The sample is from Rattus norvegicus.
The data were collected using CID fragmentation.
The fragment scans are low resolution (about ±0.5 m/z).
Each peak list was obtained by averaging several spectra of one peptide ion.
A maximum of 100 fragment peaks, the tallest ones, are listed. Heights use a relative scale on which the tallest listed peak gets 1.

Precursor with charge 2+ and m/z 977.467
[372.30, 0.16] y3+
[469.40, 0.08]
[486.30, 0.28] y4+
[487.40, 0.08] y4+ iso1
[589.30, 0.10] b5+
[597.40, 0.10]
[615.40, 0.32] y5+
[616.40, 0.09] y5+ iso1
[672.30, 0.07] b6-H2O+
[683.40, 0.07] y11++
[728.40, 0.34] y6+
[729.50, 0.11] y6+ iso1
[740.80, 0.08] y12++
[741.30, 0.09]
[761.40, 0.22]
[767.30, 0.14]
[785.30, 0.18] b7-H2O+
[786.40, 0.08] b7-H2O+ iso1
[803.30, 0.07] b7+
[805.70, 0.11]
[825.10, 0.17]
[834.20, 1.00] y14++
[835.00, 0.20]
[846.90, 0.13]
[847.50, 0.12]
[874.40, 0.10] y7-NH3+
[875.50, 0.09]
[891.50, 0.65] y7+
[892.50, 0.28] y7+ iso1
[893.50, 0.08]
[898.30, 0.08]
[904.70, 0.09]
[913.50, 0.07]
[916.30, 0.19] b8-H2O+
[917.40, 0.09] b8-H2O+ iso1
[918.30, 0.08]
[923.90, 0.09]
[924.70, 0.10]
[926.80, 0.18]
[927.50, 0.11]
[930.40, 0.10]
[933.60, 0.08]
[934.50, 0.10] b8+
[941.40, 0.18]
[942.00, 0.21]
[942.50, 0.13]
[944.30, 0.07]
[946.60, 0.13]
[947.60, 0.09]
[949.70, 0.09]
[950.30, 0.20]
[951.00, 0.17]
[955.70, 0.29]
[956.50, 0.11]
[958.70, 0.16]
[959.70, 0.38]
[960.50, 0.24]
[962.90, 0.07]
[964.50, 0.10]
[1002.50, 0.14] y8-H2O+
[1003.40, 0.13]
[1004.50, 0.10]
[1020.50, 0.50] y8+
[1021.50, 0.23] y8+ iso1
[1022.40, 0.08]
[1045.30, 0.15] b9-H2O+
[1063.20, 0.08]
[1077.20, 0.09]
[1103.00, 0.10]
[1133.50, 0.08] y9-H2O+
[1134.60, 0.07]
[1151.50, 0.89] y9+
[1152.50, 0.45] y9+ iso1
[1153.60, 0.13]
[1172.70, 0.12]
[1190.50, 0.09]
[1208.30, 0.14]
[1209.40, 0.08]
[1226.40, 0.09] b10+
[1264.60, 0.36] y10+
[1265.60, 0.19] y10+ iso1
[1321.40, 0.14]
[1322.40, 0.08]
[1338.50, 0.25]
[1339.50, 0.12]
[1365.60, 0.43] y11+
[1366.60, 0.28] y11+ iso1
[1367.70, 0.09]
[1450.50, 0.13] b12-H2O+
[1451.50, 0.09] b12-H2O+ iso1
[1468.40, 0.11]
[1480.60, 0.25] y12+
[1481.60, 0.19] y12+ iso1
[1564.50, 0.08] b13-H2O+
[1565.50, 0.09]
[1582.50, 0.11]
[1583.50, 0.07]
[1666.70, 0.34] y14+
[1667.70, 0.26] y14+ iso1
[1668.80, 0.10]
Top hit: TWGEDTLMEYLENPKK, probability 0.99
Mods: none; Molecular formula: C87H132N20O29S; Bond coverage: 11 of 15; Source protein: Cytochrome c, somatic (Cycs, P62898); Position in protein: 59-74